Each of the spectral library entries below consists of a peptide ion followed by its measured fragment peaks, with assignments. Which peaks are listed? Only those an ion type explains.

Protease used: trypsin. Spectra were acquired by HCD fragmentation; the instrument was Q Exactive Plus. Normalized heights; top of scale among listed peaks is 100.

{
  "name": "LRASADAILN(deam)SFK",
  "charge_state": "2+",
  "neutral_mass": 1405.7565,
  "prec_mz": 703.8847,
  "ms2": [[112.086,5,"imm R-NH3"],[120.080,58,"imm F"],[129.101,100,"y1-H2O"],[130.086,34,"y1-NH3"],[147.112,83,"y1"],[253.165,8,"b2-NH3"],[294.179,21,"y2"],[381.211,39,"y3"],[496.236,29,"y4"],[609.314,10,"y5"],[614.320,27,"b6"],[685.361,26,"b7"],[695.370,12,"parent-NH3 2+"],[798.444,24,"b8"],[883.531,12,"a9"],[911.526,20,"b9"],[1026.553,31,"b10"],[1113.584,15,"b11"],[1137.573,6,"y11"]]
}
Confidence in the match: 99%

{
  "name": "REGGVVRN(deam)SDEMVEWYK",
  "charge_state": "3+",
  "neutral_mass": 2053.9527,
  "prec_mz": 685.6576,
  "ms2": [[147.112,48,"y1"],[159.091,39,"imm W"],[310.174,28,"y2"],[313.185,30,"GGVV internal"],[435.231,12,"b8 2+"],[496.251,10,"y3"],[536.260,28,"b10 2+"],[600.780,16,"b11 2+"],[625.295,6,"y4"],[666.299,23,"b12 2+"],[679.982,8,"parent-NH3 3+"],[715.834,20,"b13 2+"],[771.842,9,"b14-NH3 2+"],[780.355,100,"b14 2+"],[873.394,29,"b15 2+"],[876.405,6,"y15-H2O 2+"],[940.926,12,"y16-H2O 2+"],[941.428,15,"y16-H2O 2+ isotope"],[954.929,11,"b16 2+"]]
}
Confidence in the match: 95%